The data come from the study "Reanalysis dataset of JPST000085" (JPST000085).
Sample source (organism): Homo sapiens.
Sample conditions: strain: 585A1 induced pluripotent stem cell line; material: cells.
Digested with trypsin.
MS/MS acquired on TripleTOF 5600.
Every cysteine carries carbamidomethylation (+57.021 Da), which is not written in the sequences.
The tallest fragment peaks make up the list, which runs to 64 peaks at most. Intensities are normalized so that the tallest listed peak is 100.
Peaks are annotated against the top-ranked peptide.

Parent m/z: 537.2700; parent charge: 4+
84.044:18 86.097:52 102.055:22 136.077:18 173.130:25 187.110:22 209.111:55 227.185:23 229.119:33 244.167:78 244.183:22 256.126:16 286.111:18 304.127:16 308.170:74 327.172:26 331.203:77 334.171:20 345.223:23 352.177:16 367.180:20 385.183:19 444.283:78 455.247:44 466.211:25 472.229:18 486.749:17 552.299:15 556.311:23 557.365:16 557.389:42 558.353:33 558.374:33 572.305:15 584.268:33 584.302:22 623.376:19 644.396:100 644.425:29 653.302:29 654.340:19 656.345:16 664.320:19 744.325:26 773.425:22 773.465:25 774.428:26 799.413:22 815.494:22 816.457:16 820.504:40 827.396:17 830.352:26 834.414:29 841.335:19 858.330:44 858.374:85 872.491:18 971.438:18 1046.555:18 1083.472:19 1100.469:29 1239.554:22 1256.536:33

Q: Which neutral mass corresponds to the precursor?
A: The m/z less the proton mass (1.00728), all multiplied by 4, is 2145.051 Da.

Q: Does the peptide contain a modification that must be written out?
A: No, none to report.

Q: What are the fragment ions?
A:
244.167 → y_2 +PK
331.203 → y_3 +S
444.283 → y_4 +I
557.365 → y_5 +I
644.396 → y_6 +S
773.425 → y_7 +E
1046.555 → y_10 +SSV
308.170 → b_3 +AHV
455.247 → b_4 +F
744.325 → b_6 +EC
971.438 → b_8 +NL
1100.469 → b_9 +E
841.335 → b_7-NH3
1083.472 → b_9-NH3
1256.536 → b_11-H2O
84.044 → imm E-H2O
86.097 → imm L/I
102.055 → imm E

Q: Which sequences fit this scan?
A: AHVFECNLESSVESIISPK, 99%

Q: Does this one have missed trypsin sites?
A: Missed sites: 0.

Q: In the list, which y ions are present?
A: y2, y3, y4, y5, y6, y7 and y10.

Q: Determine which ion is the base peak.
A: m/z: 644.396 | Ion: y_6 | Description: the last 6 residues (SIISPK), charge 1+

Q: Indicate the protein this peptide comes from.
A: Double-strand-break repair protein rad21 homolog (RAD21, O60216), residues 30 to 48.